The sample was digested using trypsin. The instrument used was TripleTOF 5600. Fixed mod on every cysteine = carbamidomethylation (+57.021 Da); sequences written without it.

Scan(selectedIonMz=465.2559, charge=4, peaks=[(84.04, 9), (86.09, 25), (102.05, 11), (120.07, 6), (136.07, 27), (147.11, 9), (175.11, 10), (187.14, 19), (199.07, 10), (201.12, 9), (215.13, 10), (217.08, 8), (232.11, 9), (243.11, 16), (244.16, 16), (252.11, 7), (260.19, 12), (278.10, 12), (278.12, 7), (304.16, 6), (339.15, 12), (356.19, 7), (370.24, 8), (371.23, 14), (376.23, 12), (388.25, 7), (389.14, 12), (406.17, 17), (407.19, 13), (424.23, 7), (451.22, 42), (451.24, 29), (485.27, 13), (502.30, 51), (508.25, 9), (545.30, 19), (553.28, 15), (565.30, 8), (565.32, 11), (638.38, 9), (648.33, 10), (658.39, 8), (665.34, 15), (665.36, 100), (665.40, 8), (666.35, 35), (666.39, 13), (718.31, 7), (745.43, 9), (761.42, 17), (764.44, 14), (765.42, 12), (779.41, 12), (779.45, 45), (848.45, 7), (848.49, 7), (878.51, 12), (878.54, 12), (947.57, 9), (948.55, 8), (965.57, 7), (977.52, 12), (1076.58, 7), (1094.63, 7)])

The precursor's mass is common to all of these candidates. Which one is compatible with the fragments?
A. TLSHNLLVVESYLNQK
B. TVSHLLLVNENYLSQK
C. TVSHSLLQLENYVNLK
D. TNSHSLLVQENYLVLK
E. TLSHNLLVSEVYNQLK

Option E, TLSHNLLVSEVYNQLK. Matched b and y ions by option: 6 for A, 0 for B, 1 for C, 3 for D and 9 for E.

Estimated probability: 99%
Fragment matches: y5 (665.36) | y4 (502.30) | b7 (779.45) | b6 (666.35) | a2 (187.14) | int YNQ (406.17) | b7-H2O (761.42) | b5 (553.28) | y6 (764.44) | y3-NH3 (371.23) | y4-NH3 (485.27) | y2 (260.19) | b8 (878.51) | y5-NH3 (648.33) | y3-H2O (370.24) | b10-H2O (1076.58) | y3 (388.25) | int NQL (356.19)